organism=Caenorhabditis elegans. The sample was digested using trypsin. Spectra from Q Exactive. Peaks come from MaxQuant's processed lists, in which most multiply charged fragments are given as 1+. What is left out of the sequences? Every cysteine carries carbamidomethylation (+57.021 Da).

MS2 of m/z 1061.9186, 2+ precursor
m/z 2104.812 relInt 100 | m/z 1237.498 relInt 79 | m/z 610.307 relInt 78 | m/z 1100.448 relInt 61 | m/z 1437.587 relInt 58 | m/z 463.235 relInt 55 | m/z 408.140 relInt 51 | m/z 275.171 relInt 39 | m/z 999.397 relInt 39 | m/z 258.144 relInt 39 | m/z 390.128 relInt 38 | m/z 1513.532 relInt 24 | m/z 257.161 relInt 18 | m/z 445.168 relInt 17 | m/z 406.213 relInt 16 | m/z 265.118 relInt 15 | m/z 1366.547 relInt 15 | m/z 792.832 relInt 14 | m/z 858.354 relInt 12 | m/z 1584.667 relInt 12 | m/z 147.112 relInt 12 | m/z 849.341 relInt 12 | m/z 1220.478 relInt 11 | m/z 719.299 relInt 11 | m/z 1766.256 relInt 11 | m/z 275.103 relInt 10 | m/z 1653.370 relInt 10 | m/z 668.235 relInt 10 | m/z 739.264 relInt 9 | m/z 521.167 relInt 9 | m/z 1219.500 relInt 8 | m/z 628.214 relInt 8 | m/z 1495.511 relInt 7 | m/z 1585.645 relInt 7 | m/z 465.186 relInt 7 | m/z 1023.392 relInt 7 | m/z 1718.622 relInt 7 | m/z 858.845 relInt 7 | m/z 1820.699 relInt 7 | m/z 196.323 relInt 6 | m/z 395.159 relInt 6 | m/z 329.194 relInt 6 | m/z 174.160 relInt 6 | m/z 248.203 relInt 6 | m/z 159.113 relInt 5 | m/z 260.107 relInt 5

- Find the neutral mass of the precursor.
  The m/z less the proton mass (1.00728), all multiplied by 2, is 2121.823 Da.

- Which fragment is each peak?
  147.112 is y1+ +K; 275.171 is y2+ +Q; 406.213 is y3+ +M; 463.235 is y4+ +G; 610.307 is y5+ +F; 999.397 is y8+ +CND; 1100.448 is y9+ +T; 1237.498 is y10+ +H; 1366.547 is y11+ +E; 1437.587 is y12+ +A; 719.299 is y12++; 1584.667 is y13+ +F; 792.832 is y13++; 858.354 is y14++ +M; 408.140 is b3+ +EYD; 1023.392 is b8+; 1513.532 is b12+; 257.161 is y2-H2O+; 258.144 is y2-NH3+; 1219.500 is y10-H2O+; 1220.478 is y10-NH3+; 849.341 is y14-H2O++; 275.103 is b2-H2O+; 390.128 is b3-H2O+; 521.167 is b4-H2O+; 668.235 is b5-H2O+; 739.264 is b6-H2O+; 1495.511 is b12-H2O+; 265.118 is a2+; 260.107 is internal-MQ

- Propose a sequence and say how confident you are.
  EYDMFAEHTCNDFGMQK, probability 0.99